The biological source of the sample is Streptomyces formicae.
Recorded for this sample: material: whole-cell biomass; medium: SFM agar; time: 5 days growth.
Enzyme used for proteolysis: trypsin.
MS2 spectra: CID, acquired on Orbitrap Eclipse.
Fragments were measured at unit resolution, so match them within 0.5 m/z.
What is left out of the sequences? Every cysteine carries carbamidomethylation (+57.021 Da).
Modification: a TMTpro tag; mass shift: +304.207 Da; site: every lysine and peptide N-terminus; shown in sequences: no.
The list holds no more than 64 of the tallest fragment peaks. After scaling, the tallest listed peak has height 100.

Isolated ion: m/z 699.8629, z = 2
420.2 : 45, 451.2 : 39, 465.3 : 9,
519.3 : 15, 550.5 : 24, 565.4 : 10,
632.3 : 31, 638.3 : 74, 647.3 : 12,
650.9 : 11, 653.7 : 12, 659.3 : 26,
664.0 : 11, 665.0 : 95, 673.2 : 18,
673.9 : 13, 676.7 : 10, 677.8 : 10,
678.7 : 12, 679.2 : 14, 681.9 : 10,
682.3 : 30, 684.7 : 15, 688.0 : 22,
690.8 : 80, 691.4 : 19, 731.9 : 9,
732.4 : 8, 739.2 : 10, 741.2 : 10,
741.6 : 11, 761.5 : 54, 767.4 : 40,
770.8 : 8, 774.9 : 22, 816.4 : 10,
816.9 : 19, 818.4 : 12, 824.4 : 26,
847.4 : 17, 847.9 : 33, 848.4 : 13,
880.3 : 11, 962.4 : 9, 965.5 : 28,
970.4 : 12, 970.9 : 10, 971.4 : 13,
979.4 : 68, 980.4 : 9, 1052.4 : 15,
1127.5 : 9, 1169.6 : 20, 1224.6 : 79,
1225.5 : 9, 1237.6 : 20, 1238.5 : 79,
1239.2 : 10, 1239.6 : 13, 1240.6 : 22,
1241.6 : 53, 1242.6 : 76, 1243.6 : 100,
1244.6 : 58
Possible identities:
- DVLEGFSGDR	99%
PTMs: only the fixed ones
Formula: C54[13C]7H96N14[15N]2O21
Calculated monoisotopic mass: 1397.7111 Da
Error: +0.1 ppm
Cleavages seen: 7 of 9
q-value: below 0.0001
Fragment assignments: 690.8 -> prec-H2O^2 | 1224.6 -> b9 | 638.3 -> y6 | 979.4 -> y9 | 761.5 -> b4 | 420.2 -> b1 | 767.4 -> y7 | 632.3 -> b3 | 965.5 -> b6 | 519.3 -> b2 | 818.4 -> b5 | 880.3 -> y8 | 980.4 -> y9+i | 962.4 -> y9-NH3 | 1225.5 -> b9+i